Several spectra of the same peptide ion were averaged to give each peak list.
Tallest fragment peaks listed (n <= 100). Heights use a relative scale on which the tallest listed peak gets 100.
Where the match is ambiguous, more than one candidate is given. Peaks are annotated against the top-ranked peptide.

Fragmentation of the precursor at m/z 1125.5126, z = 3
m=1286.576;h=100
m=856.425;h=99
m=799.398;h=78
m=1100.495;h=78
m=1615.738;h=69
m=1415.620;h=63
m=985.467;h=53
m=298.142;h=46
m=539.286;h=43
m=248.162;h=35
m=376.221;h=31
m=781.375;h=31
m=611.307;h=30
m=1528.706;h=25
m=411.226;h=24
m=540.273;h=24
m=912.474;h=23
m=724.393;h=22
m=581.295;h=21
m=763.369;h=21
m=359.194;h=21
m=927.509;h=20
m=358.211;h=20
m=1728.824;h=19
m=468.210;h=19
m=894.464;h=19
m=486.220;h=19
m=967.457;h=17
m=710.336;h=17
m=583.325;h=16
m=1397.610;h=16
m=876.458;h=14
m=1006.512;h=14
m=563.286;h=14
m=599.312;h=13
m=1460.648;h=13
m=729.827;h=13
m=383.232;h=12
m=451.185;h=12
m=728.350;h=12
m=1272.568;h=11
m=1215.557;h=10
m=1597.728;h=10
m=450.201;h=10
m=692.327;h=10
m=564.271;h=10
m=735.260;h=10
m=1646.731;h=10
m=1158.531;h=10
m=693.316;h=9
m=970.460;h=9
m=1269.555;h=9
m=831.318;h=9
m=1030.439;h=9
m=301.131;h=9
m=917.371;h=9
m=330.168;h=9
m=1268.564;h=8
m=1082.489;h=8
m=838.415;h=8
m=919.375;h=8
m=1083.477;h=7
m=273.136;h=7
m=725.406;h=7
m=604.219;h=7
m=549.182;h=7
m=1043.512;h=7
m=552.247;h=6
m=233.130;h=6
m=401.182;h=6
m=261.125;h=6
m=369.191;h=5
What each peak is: 233.130 (int PY-CO), 248.162 (y2), 261.125 (int PY), 273.136 (int NW-CO), 298.142 (int PEA), 301.131 (int NW), 330.168 (int SLE), 358.211 (y3-H2O), 359.194 (y3-NH3), 376.221 (y3), 411.226 (int PEAI), 468.210 (b5-H2O), 486.220 (b5), 539.286 (y4), 540.273 (int PEAIE), 552.247 (int PYYQ), 581.295 (b6-H2O), 599.312 (b6), 611.307 (int PEAIEA), 710.336 (b7-H2O), 728.350 (b7), 781.375 (b8-H2O), 838.415 (y7-H2O), 856.425 (y7), 894.464 (b9-H2O), 912.474 (b9), 967.457 (y8-H2O), 985.467 (y8), 1043.512 (b10), 1082.489 (y9-H2O), 1083.477 (y9-NH3), 1100.495 (y9), 1158.531 (b11), 1215.557 (b12), 1268.564 (y10-H2O), 1269.555 (y10-NH3), 1286.576 (y10), 1397.610 (y11-H2O), 1415.620 (y11), 1460.648 (b14), 1528.706 (y12), 1597.728 (y13-H2O), 1615.738 (y13), 1646.731 (b15), 1728.824 (y14)
Call: STPEAIEAIMDGMNWLSLEWDEGPYYQTK (confident)
Intensity explained: 75%; Organism: Escherichia coli; Order not fixed by the main ion series: S1-A5, A8-I9, M13-N14, G23-Y25, T28-K29

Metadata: The sample originates from Escherichia coli. The peptide ions were fragmented by HCD.